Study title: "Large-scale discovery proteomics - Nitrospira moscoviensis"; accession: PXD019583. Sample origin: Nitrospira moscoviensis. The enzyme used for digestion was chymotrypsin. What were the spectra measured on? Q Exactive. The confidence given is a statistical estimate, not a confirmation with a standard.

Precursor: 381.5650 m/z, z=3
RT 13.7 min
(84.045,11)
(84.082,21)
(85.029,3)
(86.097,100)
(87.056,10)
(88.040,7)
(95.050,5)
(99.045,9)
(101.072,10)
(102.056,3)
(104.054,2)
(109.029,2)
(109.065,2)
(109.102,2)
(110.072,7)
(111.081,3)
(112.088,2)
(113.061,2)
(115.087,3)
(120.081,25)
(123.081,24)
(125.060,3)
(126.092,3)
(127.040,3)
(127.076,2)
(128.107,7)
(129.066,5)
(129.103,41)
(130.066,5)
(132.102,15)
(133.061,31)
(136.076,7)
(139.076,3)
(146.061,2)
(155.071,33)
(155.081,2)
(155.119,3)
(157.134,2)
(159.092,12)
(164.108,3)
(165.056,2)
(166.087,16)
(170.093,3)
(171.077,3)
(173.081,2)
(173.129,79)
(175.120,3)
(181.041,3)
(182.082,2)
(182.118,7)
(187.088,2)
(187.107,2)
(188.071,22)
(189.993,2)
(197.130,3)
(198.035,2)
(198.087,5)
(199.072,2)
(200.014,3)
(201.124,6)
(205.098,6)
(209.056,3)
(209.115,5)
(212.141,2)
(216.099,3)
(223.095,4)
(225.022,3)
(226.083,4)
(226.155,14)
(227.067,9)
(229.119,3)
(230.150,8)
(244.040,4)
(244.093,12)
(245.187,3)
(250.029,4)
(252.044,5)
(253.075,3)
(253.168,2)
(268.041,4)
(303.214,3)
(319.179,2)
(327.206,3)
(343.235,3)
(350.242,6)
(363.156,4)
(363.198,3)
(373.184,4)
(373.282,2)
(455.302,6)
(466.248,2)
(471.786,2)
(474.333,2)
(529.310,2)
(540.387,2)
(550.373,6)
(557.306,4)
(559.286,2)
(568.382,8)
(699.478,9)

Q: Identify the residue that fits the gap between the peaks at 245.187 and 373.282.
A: Difference 128.095, in line with lysine (K) (residue mass 128.095).

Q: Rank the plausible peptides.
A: SLDQPKTKIL (prob. 99%)

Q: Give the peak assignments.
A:
m/z 86.10: immonium L/I
m/z 173.13: a2
m/z 84.08: immonium K-NH3
m/z 132.10: y1
m/z 84.05: immonium Q-NH3
m/z 101.07: immonium Q
m/z 699.48: y6
m/z 568.38: internal PKTKI
m/z 88.04: immonium D
m/z 201.12: b2
m/z 455.30: internal PKTK
m/z 350.24: y6²⁺
m/z 327.21: internal PKT
m/z 343.24: internal TKI
m/z 245.19: y2
m/z 471.79: y8²⁺
m/z 474.33: y4
m/z 373.28: y3